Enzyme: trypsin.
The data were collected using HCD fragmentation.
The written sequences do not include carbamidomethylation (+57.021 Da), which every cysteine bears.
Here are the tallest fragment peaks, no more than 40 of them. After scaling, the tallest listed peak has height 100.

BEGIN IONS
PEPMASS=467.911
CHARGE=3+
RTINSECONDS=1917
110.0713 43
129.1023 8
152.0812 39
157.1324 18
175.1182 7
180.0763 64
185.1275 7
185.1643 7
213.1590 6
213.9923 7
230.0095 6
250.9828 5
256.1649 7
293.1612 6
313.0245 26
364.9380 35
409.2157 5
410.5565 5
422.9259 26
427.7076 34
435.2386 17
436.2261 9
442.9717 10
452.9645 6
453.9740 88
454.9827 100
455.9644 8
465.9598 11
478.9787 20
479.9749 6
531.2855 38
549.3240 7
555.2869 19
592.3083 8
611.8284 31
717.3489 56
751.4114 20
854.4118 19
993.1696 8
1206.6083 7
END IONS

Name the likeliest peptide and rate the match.
(ac)-HIAAIHGEPTASR
Posterior probability: 99%

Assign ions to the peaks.
175.12,y1 +R
531.29,y5
717.35,y7 +GE
854.41,y8 +H
427.71,y8^2
555.29,y11^2 +AAI
611.83,y12^2 +I
180.08,b1 +(ac)-H
293.16,b2 +I
435.24,b4 +AA
436.23,b8^2
152.08,a1
157.13,internal IA-28
185.13,internal IA
256.16,internal IAA
110.07,imm H